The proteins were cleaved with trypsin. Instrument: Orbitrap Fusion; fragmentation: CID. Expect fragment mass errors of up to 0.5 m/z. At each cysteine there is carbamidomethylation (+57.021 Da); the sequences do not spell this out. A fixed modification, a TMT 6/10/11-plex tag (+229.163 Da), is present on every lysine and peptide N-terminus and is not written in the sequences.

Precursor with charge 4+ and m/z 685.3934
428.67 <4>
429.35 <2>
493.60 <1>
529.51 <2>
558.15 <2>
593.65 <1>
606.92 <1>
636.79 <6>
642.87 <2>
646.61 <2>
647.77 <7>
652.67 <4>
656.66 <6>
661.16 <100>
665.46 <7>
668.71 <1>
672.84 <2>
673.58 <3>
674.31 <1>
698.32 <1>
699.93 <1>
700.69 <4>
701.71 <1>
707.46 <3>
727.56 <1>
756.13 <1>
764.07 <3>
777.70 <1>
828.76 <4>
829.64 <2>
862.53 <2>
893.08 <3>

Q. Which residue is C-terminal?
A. Lysine, K.

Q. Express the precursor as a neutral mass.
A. The value is 2737.544 Da, the product of (m/z − 1.00728) and 4.

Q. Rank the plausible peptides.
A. KAES(+79.97)EELEVQKPQVK
Estimated probability: 99%

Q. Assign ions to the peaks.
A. {"y8++": 707.46, "y9++": 764.07, "y10++": 828.76, "y11++": 893.08, "b6-H3PO4++": 558.15, "parent-H3PO4++++": 661.16}

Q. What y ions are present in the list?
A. y8, y9, y10 and y11.